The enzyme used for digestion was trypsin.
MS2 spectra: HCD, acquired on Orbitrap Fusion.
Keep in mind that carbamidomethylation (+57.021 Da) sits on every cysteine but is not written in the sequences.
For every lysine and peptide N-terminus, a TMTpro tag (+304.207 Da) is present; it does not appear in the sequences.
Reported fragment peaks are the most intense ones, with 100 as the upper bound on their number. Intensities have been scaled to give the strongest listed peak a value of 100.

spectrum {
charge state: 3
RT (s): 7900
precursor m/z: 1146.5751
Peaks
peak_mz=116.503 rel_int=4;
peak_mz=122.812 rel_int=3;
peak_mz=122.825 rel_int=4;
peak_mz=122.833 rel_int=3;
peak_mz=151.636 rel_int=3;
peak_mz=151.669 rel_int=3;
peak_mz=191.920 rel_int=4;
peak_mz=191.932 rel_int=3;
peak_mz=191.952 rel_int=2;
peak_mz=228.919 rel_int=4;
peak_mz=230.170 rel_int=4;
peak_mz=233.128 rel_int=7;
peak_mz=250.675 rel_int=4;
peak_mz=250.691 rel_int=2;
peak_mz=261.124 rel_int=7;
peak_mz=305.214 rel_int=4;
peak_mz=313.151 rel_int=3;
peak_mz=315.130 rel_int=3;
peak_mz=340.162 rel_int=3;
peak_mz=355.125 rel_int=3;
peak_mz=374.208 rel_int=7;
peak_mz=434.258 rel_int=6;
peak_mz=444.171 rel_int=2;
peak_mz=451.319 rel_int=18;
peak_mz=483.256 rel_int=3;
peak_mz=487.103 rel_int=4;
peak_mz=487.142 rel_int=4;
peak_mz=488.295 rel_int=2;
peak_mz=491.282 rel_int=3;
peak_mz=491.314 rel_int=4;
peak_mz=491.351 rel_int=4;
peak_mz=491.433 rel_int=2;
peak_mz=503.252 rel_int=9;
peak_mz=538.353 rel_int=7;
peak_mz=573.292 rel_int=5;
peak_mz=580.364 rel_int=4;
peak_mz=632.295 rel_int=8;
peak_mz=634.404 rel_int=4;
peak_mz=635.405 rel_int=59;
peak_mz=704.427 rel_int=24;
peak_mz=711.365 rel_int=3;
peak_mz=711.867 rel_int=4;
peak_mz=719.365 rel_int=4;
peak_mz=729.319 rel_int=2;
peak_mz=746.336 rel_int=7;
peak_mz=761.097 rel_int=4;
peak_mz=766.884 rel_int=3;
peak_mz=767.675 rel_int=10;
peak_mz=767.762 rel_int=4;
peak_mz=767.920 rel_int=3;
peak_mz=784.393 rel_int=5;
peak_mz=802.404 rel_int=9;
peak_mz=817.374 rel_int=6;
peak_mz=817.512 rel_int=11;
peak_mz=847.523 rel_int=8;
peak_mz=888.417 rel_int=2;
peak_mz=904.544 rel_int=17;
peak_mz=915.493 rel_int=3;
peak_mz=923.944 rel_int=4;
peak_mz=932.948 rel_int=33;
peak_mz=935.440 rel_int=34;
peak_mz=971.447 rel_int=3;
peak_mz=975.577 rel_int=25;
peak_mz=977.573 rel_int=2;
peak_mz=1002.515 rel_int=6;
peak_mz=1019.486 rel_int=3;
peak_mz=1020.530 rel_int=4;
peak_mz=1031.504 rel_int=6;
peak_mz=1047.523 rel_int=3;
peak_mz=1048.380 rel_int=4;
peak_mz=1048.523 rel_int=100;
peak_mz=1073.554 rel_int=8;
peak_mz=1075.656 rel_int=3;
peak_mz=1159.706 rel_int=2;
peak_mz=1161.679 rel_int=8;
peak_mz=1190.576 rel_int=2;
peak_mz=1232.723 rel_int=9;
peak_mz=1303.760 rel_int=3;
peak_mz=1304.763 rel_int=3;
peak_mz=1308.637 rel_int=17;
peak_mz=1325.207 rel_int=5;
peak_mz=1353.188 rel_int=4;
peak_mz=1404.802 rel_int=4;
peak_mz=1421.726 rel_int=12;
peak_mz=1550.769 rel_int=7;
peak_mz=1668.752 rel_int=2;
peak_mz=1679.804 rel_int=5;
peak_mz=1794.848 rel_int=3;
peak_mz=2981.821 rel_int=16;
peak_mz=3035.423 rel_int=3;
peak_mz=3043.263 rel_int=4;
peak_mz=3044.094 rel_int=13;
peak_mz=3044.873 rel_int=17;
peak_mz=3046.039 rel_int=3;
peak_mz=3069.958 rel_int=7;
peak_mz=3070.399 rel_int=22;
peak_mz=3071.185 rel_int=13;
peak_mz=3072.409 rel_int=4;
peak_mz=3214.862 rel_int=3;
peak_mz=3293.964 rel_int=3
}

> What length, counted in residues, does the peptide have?
The peptide has 27 residues.

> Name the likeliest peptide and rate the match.
1) EGNNTDLPYLEENAATAASVASLS[+79.9663]PSK, 0.99

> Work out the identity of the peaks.
233.13 = int PY-CO | 261.12 = int PY | 305.21 = intact tag | 315.13 = int ENA | 374.21 = int LPY | 434.26 = b_1 | 444.17 = int EENA | 451.32 = y_1 | 488.30 = y_7-H3PO4²⁺ | 491.28 = b_2 | 503.25 = int PYLE | 538.35 = y_2 | 632.30 = int PYLEE | 635.41 = y_3 | 704.43 = y_4-H3PO4 | 719.37 = b_4 | 746.34 = int PYLEEN | 784.39 = y_4-H2O | 802.40 = y_4 | 817.51 = y_5-H3PO4 | 904.54 = y_6-H3PO4 | 915.49 = y_5 | 935.44 = b_6 | 975.58 = y_7-H3PO4 | 1002.52 = y_6 | 1020.53 = a_7 | 1031.50 = b_7-NH3 | 1048.52 = b_7 | 1073.55 = y_7 | 1161.68 = y_9-H3PO4 | 1232.72 = y_10-H3PO4 | 1303.76 = y_11-H3PO4 | 1304.76 = y_11-H3PO4 13C | 1308.64 = b_9 | 1404.80 = y_12-H3PO4 | 1421.73 = b_10 | 1550.77 = b_11 | 1679.80 = b_12